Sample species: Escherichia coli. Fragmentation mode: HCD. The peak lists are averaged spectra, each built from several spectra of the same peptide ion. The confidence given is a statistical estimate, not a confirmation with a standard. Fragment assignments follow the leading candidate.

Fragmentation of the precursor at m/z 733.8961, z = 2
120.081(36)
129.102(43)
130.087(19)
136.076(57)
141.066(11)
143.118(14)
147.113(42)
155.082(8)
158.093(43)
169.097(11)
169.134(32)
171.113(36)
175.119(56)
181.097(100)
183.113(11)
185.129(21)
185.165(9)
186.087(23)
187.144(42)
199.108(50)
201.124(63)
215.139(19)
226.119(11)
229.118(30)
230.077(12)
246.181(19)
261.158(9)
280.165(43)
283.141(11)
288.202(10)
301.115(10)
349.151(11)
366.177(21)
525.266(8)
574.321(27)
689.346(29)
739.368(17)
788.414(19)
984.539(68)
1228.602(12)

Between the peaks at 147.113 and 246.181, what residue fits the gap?
A gap of 99.068 fits valine (V), residue mass 99.068.

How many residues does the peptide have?
It has 14 residues.

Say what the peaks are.
ion	m/z
y1-H2O	129.102
y1-NH3	130.087
y1	147.113
a2	158.093
b2	186.087
y2	246.181
b3	283.141
b4-H2O	366.177
internal PVVN[Deamidated]N	525.266
y5	574.321
y6	689.346
y7	788.414
y9	984.539

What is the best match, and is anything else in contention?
{"NAPTVPVVN[Deamidated]NVDVK": "95%"}

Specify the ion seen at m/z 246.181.
Ion: y2. m/z: 246.181. Corresponds to the last 2 residues (VK), charge 1+.

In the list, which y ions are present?
y1, y2, y5, y6, y7 and y9.

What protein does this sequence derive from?
Malonyl CoA-acyl carrier protein transacylase (fabD, P0AAI9), residues 222 to 235.

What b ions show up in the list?
b2 and b3.